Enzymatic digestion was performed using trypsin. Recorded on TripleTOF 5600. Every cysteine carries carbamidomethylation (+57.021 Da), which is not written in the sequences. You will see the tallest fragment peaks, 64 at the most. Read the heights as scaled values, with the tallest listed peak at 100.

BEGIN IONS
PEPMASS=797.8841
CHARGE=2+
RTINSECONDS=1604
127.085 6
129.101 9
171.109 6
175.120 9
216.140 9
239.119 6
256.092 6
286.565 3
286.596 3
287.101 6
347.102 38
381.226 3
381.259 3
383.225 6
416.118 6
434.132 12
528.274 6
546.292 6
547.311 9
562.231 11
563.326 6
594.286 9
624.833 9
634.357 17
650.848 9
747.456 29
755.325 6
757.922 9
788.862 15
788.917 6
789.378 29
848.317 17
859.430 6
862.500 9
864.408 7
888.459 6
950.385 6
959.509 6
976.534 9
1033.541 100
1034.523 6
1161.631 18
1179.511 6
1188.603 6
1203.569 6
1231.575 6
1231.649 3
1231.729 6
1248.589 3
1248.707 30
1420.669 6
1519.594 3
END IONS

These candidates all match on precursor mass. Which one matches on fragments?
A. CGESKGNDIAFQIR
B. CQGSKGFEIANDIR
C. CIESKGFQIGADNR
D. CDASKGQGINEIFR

A - CGESKGNDIAFQIR. Matched b and y ions per candidate: 14 for A, 3 for B, 2 for C and 9 for D.

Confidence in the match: 99%
Fragment ions: 175.120 y1 +R, 563.326 y4 +FQI, 634.357 y5 +A, 747.456 y6 +I, 976.534 y8 +ND, 1033.541 y9 +G, 1161.631 y10 +K, 624.833 y11 2+ +S, 347.102 b3 +CGE, 434.132 b4 +S, 562.231 b5 +K, 848.317 b8 +GND, 1179.511 b11 +IAF, 1420.669 b13 +QI, 959.509 y8-NH3, 1231.649 y11-NH3, 416.118 b4-H2O, 789.378 precursor-NH3 2+, 287.101 int. GND